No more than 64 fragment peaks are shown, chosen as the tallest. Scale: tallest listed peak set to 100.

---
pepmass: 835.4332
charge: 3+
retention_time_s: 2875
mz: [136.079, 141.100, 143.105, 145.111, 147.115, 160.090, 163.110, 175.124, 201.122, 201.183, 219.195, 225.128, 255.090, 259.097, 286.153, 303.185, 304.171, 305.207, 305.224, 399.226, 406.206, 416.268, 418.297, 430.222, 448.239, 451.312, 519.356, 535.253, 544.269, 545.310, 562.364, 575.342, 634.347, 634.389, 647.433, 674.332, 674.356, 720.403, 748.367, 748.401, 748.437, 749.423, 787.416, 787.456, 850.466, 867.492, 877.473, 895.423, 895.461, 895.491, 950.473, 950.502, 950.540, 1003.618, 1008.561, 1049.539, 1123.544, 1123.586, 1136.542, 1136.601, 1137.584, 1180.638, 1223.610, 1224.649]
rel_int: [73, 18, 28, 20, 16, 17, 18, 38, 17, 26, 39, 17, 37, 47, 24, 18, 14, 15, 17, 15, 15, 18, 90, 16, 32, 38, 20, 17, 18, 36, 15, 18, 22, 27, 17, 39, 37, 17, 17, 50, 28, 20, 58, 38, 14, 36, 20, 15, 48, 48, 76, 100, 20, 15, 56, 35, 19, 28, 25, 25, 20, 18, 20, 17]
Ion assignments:
* 303.185 = y(2)
* 416.268 = y(3)
* 545.310 = y(4)
* 674.356 = y(5)
* 787.416 = y(6)
* 950.502 = y(7)
* 1136.601 = y(9)
* 1223.610 = y(10)
* 418.297 = b(1)
* 519.356 = b(2)
* 748.401 = b(4)
* 895.491 = b(5)
* 1008.561 = b(6)
* 1123.586 = b(7)
* 1180.638 = b(8)
* 286.153 = y(2)-17
* 877.473 = b(5)-18
* 867.492 = a(5)
* 136.079 = imm. Y
First choice: [iTRAQ8plex]-LTDNFLDGTSSVYLEELQR, 99%
Elemental formula: C103[13C]7H174N27[15N]O38
Share of listed intensity explained: 42%
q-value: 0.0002

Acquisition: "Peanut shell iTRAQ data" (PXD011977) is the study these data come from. The sample originates from Arachis hypogaea. Experimental condition: run type: fraction series; material: shell; extract: high-pH reversed-phase peptide fraction; itraq channels: mixed treatment conditions. Enzyme used for proteolysis: trypsin. These spectra were measured on TripleTOF 5600.